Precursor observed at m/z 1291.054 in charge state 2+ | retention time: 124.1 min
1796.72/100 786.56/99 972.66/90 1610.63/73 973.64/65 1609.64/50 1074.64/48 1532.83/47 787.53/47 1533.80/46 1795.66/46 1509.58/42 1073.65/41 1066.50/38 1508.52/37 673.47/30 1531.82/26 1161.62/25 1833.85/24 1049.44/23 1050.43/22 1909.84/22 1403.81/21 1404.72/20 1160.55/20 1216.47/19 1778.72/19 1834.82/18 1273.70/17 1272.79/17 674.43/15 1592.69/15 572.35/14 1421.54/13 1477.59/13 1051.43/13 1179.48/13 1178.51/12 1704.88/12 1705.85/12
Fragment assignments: 1049.44 -> y11+; 1178.51 -> y12+; 1421.54 -> y14+; 1508.52 -> y15+; 1609.64 -> y16+; 1795.66 -> y17+; 572.35 -> b3+; 673.47 -> b4+; 786.56 -> b5+; 972.66 -> b6+; 1073.65 -> b7+; 1403.81 -> b10+; 1532.83 -> b11+; 1704.88 -> b13+; 1833.85 -> b14+; 1592.69 -> y16-NH3+; 1778.72 -> y17-NH3+; 1272.79 -> b9-NH3+; 1160.55 -> b8+ or y12-H2O+; 674.43 -> b4+ iso1; 787.53 -> b5+ iso1; 973.64 -> b6+ iso1; 1404.72 -> b10+ iso1; 1509.58 -> y15+ iso1; 1533.80 -> b11+ iso1; 1705.85 -> b13+ iso1; 1834.82 -> b14+ iso1
Proposed peptide: [TMT6plex]-DNLTLWTSENQ[Deamidated]GDEGDAGEGEN
Assignment confidence: 60%
Alternative assignments: [TMT6plex]-DNLTLWTSEN[Deamidated]QGDEGDAGEGEN (20%); [TMT6plex]-DNLTLWTSENQGDEGDAGEGEN[Deamidated] (5%)
Organism: Homo sapiens

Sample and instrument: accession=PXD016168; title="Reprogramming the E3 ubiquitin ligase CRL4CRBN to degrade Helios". Source organism: Homo sapiens. Recorded for this sample: run type: fraction series; strain: Jurkat; material: cells; health: T-cell acute lymphoblastic leukemia cell line; time: 4 hours; tmt channels: vehicle (DMSO) x3, ALV1 1 µM, ALV2 1 µM; fraction: 14. Protein cleavage by trypsin. Spectra were recorded on Orbitrap Fusion Lumos using CID fragmentation. Fragment m/z values are accurate only to about 0.5.